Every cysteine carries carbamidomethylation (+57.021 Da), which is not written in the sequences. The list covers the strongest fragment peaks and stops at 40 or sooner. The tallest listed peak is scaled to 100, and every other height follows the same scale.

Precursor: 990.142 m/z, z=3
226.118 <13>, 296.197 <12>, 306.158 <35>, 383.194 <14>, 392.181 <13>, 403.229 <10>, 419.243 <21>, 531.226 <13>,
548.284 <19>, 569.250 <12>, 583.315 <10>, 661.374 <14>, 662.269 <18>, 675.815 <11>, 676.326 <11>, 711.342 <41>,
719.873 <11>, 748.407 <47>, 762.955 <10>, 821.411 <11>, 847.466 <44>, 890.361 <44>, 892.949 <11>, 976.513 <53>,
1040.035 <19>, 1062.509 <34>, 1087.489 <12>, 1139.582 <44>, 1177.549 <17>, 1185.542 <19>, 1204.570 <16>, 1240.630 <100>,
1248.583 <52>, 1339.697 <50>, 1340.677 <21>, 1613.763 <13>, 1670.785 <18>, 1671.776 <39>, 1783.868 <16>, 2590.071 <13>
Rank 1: LCQEMPMPVVLGNCVTYEVSLELMR (confident)
PTMs: only the fixed ones | Molecular formula: C127H210N32O39S5 | Calculated monoisotopic mass: 2967.4037 Da | Intensity explained: 62% | Bonds covered: 16 of 24 | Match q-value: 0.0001 | Protein: IMP dehydrogenase subunit (guaB, P73853) | Residues: 182-206 | Residues whose order the peaks leave open: L1-E4, P6-M7, P8-V10, N13-C14, M24-R25
Annotated peaks:
296.197 internal PVV
306.158 y2
392.181 internal YEV
419.243 y3
531.226 b4
548.284 y4
661.374 y5
662.269 b5
748.407 y6
847.466 y7
890.361 b7
976.513 y8
1040.035 y18²⁺
1139.582 y9
1185.542 b10
1240.630 y10
1339.697 y11
1613.763 y13
1670.785 y14
1783.868 y15

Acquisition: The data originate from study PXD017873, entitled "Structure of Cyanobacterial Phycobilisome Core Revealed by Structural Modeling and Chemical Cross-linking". organism=Synechocystis sp. PCC 6803 substr. GT-S. The study aims to model the structure of the cyanobacterial phycobilisome core and its coupling to the photosystems. Isolated phycobilisome core preparations were cross-linked with an isotope-coded cross-linker, and the cross-links were identified by mass spectrometry. The cross-link restraints were combined with homology modeling. Sample details: treatment: BS3 chemical cross-linking. The proteins had been digested by trypsin. Instrument | Q Exactive HF.